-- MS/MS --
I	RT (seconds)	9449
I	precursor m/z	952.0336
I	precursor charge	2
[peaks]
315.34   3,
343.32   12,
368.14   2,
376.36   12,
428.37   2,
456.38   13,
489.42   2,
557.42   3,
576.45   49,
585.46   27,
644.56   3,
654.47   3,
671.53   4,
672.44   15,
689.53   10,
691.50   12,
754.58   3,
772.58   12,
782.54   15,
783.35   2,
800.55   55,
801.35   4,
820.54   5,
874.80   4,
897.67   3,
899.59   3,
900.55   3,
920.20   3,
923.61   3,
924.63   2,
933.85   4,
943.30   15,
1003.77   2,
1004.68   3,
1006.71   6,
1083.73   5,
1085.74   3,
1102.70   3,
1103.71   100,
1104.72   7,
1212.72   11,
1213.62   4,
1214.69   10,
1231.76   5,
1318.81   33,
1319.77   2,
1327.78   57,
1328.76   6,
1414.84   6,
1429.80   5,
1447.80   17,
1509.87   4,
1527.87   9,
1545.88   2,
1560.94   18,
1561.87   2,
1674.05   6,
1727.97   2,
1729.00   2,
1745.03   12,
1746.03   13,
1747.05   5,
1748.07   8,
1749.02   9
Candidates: {"(+229.16)-LIESQPWEDSLK(+229.16)": 0.99}
Modifications: a TMT 6/10/11-plex tag on the N-terminus and a TMT 6/10/11-plex tag on K12
Formula: C81[13C]8H141N17[15N]2O26
Monoisotopic mass: 1902.0504 Da
Precursor mass error: +1.2 ppm
Bonds covered: 11 of 11
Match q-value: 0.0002
Source protein: Spatacsin (SPG11, Q96JI7)
Taxon: Homo sapiens
Observed mass: 1902.053 Da
Peak assignments: y1 +K(+229.16) = 376.36, y2 +L = 489.42, y3 +S = 576.45, y4 +D = 691.50, y5 +E = 820.54, y6 +W = 1006.71, y7 +P = 1103.71, y8 +Q = 1231.76, y9 +S = 1318.81, y10 +E = 1447.80, y11 +I = 1560.94, b1 +(+229.16)-L = 343.32, b2 +I = 456.38, b3 +E = 585.46, b4 +S = 672.44, b5 +Q = 800.55, b6 +P = 897.67, b7 +W = 1083.73, b8 +E = 1212.72, b9 +D = 1327.78, b10 +S = 1414.84, b11 +L = 1527.87, y7-H2O = 1085.74, y8-NH3 = 1214.69, y10-H2O = 1429.80, b4-H2O = 654.47, b5-H2O = 782.54, b11-H2O = 1509.87, a1 = 315.34, a2 = 428.37, a3 = 557.42, a4 = 644.56, a5 = 772.58, p-H2O²⁺ = 943.30, b5-H2O M+1 = 783.35, b5 M+1 = 801.35, y7 M+1 = 1104.72, y9 M+1 = 1319.77, b9 M+1 = 1328.76, y11 M+1 = 1561.87

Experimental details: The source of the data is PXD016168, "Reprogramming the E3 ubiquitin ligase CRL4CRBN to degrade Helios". Taxon: Homo sapiens. Recorded for this sample: run type: fraction series; strain: Jurkat; material: cells; health: T-cell acute lymphoblastic leukemia cell line; time: 4 hours; tmt channels: vehicle (DMSO) x3, ALV1 1 µM, ALV2 1 µM; fraction: 18. Proteins were proteolysed with trypsin. The fragmentation method was CID, and the measurements were made on Orbitrap Fusion Lumos. MS2 resolution: low (0.5 m/z tolerance).